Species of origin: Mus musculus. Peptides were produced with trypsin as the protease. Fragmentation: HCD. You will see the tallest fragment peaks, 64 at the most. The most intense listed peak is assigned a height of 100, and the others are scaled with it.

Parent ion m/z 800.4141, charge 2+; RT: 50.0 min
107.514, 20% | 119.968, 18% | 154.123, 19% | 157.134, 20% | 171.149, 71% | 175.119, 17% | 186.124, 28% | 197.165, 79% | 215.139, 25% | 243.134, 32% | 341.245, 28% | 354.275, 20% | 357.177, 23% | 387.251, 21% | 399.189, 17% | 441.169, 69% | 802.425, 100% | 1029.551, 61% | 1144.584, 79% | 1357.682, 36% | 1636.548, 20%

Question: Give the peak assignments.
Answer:
| m/z | ion |
|---|---|
| 175.119 | y1 +R |
| 802.425 | y6 |
| 1029.551 | y8 +NL |
| 1144.584 | y9 +D |
| 1357.682 | y11 +NV |
| 243.134 | b2 +IE |
| 357.177 | b3 +N |
| 215.139 | a2 |

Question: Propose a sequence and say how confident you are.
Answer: IENVDNLGFFIYR
Estimated confidence: 0.99

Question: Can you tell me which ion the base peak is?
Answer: Ion: y6. m/z: 802.425. Corresponds to the last 6 residues (GFFIYR), charge 1+.

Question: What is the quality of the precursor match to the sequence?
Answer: The theoretical value, m/z 800.4119, yields a relative error of +2.7 ppm.

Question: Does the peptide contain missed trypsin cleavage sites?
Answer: No missed cleavages.

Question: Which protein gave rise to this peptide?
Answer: Integral membrane protein 2B (Itm2b, O89051), residues 209 to 221.